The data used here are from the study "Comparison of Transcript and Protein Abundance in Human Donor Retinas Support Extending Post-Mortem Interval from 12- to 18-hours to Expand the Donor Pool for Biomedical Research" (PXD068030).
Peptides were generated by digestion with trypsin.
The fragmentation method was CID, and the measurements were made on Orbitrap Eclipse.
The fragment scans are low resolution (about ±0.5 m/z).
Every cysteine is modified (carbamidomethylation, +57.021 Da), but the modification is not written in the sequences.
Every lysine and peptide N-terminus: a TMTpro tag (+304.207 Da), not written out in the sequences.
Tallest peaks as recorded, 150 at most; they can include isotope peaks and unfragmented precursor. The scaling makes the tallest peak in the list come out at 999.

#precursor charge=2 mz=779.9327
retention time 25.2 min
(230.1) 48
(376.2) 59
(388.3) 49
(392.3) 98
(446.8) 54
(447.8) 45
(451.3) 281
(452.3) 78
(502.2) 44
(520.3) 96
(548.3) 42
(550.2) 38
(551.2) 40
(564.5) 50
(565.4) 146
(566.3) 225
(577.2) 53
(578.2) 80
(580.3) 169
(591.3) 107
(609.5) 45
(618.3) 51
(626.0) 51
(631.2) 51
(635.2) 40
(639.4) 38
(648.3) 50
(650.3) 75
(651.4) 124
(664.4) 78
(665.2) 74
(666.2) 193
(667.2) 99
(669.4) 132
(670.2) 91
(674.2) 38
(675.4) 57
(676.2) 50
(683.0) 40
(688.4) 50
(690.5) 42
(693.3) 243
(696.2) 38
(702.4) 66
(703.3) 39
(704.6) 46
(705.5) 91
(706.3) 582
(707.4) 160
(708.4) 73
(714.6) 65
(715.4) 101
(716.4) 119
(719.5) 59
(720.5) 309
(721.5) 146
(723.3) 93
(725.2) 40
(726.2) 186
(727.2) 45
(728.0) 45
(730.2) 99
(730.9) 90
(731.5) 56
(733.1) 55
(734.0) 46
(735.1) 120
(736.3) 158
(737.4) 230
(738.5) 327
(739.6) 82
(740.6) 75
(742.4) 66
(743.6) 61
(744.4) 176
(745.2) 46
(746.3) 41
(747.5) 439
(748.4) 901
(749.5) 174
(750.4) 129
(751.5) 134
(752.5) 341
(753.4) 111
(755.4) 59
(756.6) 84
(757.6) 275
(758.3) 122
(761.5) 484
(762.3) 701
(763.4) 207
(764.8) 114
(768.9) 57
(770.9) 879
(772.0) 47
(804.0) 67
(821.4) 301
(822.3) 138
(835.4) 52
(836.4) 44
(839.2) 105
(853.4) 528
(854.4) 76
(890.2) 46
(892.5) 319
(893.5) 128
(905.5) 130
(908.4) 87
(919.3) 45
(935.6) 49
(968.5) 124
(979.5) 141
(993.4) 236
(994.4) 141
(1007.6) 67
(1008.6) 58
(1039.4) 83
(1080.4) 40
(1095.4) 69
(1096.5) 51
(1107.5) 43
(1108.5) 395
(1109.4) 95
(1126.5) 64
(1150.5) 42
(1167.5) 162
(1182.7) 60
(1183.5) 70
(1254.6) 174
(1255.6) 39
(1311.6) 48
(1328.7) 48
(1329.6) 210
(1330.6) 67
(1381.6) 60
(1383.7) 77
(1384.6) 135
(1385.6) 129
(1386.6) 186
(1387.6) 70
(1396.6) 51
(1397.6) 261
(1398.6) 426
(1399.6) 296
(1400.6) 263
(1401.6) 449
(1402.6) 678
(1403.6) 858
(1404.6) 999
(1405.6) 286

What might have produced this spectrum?
SQADTTAEK
Confidence in the match: 0.99

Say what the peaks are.
* 392.3 = b1
* 451.3 = y1
* 452.3 = y1 M+1
* 502.2 = b2-H2O
* 520.3 = b2
* 580.3 = y2
* 591.3 = b3
* 651.4 = y3
* 688.4 = b4-H2O
* 706.3 = b4
* 707.4 = b4 M+1
* 752.5 = y4
* 753.4 = y4 M+1
* 770.9 = p-H2O^2
* 835.4 = y5-H2O
* 853.4 = y5
* 854.4 = y5 M+1
* 908.4 = b6
* 968.5 = y6
* 979.5 = b7
* 1039.4 = y7
* 1108.5 = b8
* 1109.4 = b8 M+1
* 1150.5 = y8-NH3
* 1167.5 = y8